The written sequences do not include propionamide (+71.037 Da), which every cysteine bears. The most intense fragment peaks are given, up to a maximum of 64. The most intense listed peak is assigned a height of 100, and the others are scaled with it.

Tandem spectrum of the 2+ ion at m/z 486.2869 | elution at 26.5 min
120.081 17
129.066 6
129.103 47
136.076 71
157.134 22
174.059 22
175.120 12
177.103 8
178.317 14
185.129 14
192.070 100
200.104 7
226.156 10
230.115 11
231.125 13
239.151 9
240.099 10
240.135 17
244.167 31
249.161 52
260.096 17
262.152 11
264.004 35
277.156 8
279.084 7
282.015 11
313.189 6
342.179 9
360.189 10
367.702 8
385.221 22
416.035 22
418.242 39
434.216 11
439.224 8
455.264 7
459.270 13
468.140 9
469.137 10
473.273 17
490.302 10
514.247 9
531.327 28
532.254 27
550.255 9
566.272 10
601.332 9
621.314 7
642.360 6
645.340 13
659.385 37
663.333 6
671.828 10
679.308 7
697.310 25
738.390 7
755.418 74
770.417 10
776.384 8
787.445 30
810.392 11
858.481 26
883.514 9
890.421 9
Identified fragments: 175.12 (y1), 262.15 (y2), 418.24 (y4), 531.33 (y5), 659.39 (y6), 787.45 (y7), 858.48 (y8), 185.13 (b2), 313.19 (b3), 642.36 (y6-NH3), 770.42 (y7-NH3), 385.22 (y7-H2O^2+), 157.13 (a2)
Candidate sequences:
1) IAQQLGVSR: 0.99
Calculated mass: 970.5560 Da
Share of listed intensity explained: 22%
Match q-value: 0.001
Precursor neutral mass: 970.559 Da

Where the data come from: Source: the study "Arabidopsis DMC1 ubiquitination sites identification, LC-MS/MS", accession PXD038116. Recorded for this sample: organism: Arabidopsis thaliana; material: recombinant DMC1 protein purified from Escherichia coli; treatment: in vitro ubiquitination assay. Digest: trypsin. The mass spectrometer used for acquisition was Orbitrap Fusion Lumos.